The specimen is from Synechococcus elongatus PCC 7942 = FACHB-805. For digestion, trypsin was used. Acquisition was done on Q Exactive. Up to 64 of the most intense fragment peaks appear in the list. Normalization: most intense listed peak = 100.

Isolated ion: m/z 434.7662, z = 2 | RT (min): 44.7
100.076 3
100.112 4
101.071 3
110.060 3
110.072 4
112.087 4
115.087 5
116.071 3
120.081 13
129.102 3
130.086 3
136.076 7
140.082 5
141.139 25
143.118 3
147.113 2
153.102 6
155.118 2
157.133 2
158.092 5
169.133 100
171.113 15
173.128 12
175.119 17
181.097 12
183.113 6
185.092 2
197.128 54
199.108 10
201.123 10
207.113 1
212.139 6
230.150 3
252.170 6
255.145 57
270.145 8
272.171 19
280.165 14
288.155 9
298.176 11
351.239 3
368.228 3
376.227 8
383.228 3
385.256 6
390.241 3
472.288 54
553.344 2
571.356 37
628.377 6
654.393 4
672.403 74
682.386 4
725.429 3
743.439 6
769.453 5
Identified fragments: {"R-NH3 immonium": 112.087, "y1-NH3": 158.092, "a2": 169.133, "internal PT-CO": 171.113, "internal TV-CO": 173.128, "y1": 175.119, "internal PT-H2O": 181.097, "internal TV-H2O": 183.113, "b2": 197.128, "internal PT": 199.108, "internal TV": 201.123, "y2-NH3": 255.145, "y2": 272.171, "b3-H2O": 280.165, "b3": 298.176, "y7-H2O²⁺": 376.227, "y4": 472.288, "y5-H2O": 553.344, "y5": 571.356, "y6-H2O": 654.393, "y6": 672.403, "y7": 769.453}
Matches:
  VPTVVTPR, 0.70
  VPVTVTPR, 0.05
Two adjacent residues could be the other way round.
Neutral mass: 867.518 Da